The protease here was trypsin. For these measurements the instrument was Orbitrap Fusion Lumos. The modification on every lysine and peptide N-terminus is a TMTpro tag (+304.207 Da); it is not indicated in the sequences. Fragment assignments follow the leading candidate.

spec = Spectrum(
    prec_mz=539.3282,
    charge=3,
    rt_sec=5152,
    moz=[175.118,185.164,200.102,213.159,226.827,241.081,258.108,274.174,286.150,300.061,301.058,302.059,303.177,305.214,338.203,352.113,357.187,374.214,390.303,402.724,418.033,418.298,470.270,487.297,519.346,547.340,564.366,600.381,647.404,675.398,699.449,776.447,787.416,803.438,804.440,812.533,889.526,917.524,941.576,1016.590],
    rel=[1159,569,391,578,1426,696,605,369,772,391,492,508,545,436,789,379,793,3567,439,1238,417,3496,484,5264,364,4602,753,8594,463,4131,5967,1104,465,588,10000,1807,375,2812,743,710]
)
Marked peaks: 175.118: y1 +R, 303.177: y2 +Q, 374.214: y3 +A, 487.297: y4 +L, 600.381: y5 +L, 699.449: y6 +V, 812.533: y7 +L, 941.576: y8 +E, 418.298: b1 +L, 547.340: b2 +E, 675.398: b3 +Q, 804.440: b4 +E, 917.524: b5 +L, 1016.590: b6 +V, 286.150: y2-NH3, 357.187: y3-NH3, 470.270: y4-NH3, 787.416: b4-NH3, 390.303: a1, 519.346: a2, 647.404: a3, 776.447: a4, 889.526: a5, 185.164: internal LV-CO, 200.102: internal AQ, 213.159: internal LV, 258.108: internal EQ, 305.214: whole tag
Candidate sequences:
1. LEQELVLLAQR [high, 99%]
Modifications: only the fixed ones; Formula: C66[13C]7H127N17[15N]2O21; Monoisotopic mass: 1614.9629 Da; Matched intensity: 88%; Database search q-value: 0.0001; Observed mass: 1614.963 Da; Order not shown by the fragments: none